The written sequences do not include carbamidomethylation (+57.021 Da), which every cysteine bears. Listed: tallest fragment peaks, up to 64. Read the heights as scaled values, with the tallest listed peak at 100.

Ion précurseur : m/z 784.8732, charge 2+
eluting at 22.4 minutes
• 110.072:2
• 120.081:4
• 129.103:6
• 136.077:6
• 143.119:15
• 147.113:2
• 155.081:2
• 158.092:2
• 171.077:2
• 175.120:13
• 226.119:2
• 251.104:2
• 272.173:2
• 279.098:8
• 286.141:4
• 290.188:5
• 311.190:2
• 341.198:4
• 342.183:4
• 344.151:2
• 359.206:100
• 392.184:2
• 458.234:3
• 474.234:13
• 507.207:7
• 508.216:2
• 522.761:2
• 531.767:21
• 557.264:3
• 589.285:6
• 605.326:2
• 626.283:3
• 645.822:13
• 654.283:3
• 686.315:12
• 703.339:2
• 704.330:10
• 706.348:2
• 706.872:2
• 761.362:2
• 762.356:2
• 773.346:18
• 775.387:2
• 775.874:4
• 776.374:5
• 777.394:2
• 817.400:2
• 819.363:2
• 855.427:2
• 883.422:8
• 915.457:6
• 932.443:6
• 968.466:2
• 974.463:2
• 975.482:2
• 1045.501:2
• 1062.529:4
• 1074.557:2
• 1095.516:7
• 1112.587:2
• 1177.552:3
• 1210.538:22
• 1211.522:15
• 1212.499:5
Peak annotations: y(1) +R (175.120) | y(3) +PS (359.206) | y(4) +D (474.234) | y(6) +PD (686.315) | y(7) +S (773.346) | y(8) +K(+14.02) (915.457) | y(8)²⁺ (458.234) | y(9) +F (1062.529) | y(9)²⁺ (531.767) | y(10) +D (1177.552) | y(10)²⁺ (589.285) | y(11)²⁺ +L (645.822) | y(12)²⁺ +D (703.339) | b(2) +YD (279.098) | b(3) +L (392.184) | b(4) +D (507.207) | b(5) +F (654.283) | b(7) +K(+14.02)S (883.422) | b(9) +PD (1095.516) | b(10) +D (1210.538) | y(1)-NH3 (158.092) | y(3)-H2O (341.198) | y(3)-NH3 (342.183) | y(9)-NH3 (1045.501) | y(9)-H2O²⁺ (522.761) | a(2) (251.104) | a(5) (626.283) | a(7) (855.427) | precursor-H2O²⁺ (775.874) | int(FK(+14.02)) (290.188) | imm(F) (120.081) | imm(Y) (136.077) | precursor-H2O²⁺+i (776.374)
Possible peptides:
#1 YDLDFK(+14.02)SPDDPSR (90%)
Modified residues: methylation on K6; Chemical formula: C69H101N17O25; Calculated mass: 1567.7155 Da; Matched intensity: 74%; Backbone bonds with an ion: 10 of 12; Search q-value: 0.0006; Precursor neutral mass: 1567.732 Da; Order not fixed by the main ion series: P8-D9, P11-S12

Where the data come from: Biological source: Homo sapiens. Conditions of this sample: material: kidney biopsy, formalin-fixed paraffin-embedded; clinical group: focal segmental glomerulosclerosis (children). Proteins were proteolysed with trypsin. Tandem mass spectra were obtained on Q Exactive HF by means of HCD fragmentation.